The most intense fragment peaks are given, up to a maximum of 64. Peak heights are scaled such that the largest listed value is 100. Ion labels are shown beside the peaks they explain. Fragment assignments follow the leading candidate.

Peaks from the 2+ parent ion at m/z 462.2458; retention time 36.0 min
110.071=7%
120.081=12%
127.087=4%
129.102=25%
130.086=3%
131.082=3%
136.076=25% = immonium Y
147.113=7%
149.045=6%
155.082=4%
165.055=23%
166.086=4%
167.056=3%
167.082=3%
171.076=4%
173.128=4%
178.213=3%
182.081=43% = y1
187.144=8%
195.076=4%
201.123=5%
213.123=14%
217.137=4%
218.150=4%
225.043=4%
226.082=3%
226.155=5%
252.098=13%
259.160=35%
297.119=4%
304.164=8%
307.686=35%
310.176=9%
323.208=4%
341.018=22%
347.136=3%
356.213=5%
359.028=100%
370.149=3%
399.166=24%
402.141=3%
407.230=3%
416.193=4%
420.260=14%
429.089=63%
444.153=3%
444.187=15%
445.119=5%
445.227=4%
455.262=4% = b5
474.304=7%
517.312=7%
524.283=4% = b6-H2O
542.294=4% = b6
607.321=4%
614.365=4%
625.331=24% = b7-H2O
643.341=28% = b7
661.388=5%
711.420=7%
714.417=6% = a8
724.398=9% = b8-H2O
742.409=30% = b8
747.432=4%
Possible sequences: {"KGAPTSTVY": 0.99}
Monoisotopic mass: 922.4760 Da | Matched intensity: 23% | Backbone bonds with an ion: 4 of 8 | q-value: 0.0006 | From protein: V-set and transmembrane domain-containing protein 4 (VSTM4, Q8IW00) | Neutral mass: 922.477 Da | Order not fixed by the main ion series: K1-T5
Apparently also in the isolation window: KPPPPPPPP (2+), giving y2 213.123, b2 226.155, y3 310.176, b3 323.208, y4 407.230, b4 420.260, b5 517.312, b6 614.365, b7 711.420

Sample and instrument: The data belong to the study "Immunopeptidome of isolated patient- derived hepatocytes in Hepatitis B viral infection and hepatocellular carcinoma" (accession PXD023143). The sample was taken from Homo sapiens. Sample conditions: extract: HLA-I bound peptides (immunoprecipitation). No protease digestion was performed before the peptides were measured. MS2 spectra: HCD, acquired on Orbitrap Fusion Lumos.